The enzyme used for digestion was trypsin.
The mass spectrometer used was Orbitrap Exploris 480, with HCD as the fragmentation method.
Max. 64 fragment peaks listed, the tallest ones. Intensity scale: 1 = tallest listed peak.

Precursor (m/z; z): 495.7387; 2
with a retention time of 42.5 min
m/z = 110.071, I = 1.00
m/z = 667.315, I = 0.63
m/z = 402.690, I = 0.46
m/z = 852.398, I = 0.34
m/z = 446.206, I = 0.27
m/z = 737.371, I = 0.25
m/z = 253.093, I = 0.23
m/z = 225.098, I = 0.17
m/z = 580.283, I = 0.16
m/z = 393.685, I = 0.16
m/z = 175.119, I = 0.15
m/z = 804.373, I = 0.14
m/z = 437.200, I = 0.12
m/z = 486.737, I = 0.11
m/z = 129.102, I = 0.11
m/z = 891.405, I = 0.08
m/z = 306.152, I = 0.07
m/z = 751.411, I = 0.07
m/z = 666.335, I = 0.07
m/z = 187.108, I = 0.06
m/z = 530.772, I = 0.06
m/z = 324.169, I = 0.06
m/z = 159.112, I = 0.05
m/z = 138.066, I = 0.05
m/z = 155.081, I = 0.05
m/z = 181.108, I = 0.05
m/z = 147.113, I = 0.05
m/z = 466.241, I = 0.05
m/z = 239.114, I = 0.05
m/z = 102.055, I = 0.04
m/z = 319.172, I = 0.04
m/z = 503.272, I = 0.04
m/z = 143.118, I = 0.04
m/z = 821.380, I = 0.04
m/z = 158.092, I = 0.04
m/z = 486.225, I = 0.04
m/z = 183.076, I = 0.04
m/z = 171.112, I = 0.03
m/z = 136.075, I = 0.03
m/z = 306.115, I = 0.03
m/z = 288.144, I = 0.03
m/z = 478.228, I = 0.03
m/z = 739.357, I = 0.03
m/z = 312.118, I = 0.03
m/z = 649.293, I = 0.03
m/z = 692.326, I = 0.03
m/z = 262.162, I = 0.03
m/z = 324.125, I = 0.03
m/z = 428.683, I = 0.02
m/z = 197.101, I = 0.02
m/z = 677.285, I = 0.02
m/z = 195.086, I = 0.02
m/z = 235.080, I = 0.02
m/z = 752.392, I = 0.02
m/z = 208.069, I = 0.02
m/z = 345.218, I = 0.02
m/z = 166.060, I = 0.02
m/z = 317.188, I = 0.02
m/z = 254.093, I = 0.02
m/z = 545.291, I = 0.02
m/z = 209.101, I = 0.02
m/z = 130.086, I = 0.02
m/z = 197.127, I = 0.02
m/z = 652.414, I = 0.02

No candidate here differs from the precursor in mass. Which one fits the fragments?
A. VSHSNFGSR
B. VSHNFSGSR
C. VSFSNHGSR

VSHSNFGSR, choice A. Tally of matched b and y ions: 11 for A, 9 for B and 7 for C.

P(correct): 99%
Peak labels: [(110.071, "imm. H"), (158.092, "y1-NH3"), (159.112, "a2"), (175.119, "y1"), (187.108, "b2"), (197.101, "internal SH-CO"), (225.098, "internal SH"), (306.152, "b3-H2O"), (319.172, "y3"), (324.169, "b3"), (393.685, "y7-H2O^2"), (402.690, "y7^2"), (437.200, "y8-H2O^2"), (446.206, "y8^2"), (466.241, "y4"), (486.737, "p-H2O^2"), (580.283, "y5"), (667.315, "y6"), (804.373, "y7"), (891.405, "y8")]